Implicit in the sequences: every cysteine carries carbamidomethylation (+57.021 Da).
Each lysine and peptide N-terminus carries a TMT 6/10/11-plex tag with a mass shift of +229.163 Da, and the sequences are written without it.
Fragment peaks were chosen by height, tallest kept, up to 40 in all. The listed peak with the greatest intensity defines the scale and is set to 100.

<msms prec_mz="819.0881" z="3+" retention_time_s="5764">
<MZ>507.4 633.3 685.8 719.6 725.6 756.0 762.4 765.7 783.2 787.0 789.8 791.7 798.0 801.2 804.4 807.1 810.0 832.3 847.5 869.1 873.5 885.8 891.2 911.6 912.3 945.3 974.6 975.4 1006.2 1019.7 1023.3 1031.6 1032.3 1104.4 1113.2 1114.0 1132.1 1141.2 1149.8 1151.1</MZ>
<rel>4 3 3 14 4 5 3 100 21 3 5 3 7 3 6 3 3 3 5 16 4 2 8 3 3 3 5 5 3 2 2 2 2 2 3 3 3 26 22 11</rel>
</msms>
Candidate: YNPDIIFKDEENTGADR, 99%
Modified residues: only the fixed ones
Chemical formula: C102[13C]8H169N25[15N]2O36
Monoisotopic mass: 2454.2433 Da
Cleavages seen: 9 of 16
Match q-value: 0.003
Observed mass: 2454.242 Da
Peptide ends: one end was not made by the enzyme
Order not shown by the fragments: Y1-N2, P3-D4, F7-K8, N12-T13, G14-D16
Ions assigned: {"b(16)++": 1141.2, "b(9)++": 783.2, "y(13)++": 869.1, "b(4)": 719.6, "y(8)": 891.2, "y(11)++": 756.0, "b(10)++": 847.5, "b(8)++": 725.6, "b(2)": 507.4, "y(6)": 633.3, "y(7)": 762.4, "b(13)++": 1019.7}

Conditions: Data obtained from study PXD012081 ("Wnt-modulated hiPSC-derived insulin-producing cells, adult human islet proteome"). Sample organism: Homo sapiens. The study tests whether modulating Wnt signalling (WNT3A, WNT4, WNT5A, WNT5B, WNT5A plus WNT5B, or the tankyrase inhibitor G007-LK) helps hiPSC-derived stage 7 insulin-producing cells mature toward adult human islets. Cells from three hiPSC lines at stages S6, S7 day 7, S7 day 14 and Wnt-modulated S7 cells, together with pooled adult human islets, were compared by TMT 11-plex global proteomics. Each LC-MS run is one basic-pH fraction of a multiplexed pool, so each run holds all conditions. Experimental condition: run type: fraction series; material: hiPSC-derived pancreatic endocrine cells and adult pancreatic islets (mixed in TMT pool); extract: basic pH reversed-phase peptide fraction. The proteins underwent trypsin digestion. Run on Orbitrap Fusion, fragmented with CID. Low-resolution MS/MS; allow 0.5 m/z on fragment masses.